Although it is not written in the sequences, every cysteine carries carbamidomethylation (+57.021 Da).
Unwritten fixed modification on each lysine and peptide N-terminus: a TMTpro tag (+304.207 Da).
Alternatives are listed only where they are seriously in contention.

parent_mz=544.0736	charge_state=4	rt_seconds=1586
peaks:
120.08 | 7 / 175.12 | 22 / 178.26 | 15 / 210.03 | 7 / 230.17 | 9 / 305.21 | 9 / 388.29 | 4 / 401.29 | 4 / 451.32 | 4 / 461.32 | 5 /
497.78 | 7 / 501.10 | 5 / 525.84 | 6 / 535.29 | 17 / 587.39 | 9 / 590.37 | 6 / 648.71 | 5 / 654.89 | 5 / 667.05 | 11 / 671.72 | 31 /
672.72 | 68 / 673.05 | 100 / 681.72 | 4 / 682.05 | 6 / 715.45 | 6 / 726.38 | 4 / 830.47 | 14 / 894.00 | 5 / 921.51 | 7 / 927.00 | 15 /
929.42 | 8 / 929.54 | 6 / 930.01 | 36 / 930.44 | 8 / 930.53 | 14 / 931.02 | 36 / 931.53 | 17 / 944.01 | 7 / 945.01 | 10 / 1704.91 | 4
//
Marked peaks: y1 at 175.12, b9^3+ at 667.05, intact tag at 305.21, y5^2+ at 497.78, b5^2+ at 590.37, b4^2+ at 525.84, b6^2+ at 654.89, b3^2+ at 461.32
Hits:
  ALKEEEEKER	strong, 90%
Calculated monoisotopic mass: 2172.2572 Da
Backbone bonds with an ion: 5 of 9
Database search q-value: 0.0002
Protein match: Ribonucleoside-diphosphate reductase large subunit (Rrm1, P07742)
Protein positions: 763-772
Taxon: Mus musculus
Order not shown by the fragments: A1-K3, E7-E9

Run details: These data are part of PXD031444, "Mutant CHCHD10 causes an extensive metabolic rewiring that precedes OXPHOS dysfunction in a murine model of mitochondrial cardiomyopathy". Organism: Mus musculus. Digestion enzyme: trypsin. Fragmentation by HCD; spectra measured on Orbitrap Fusion Lumos.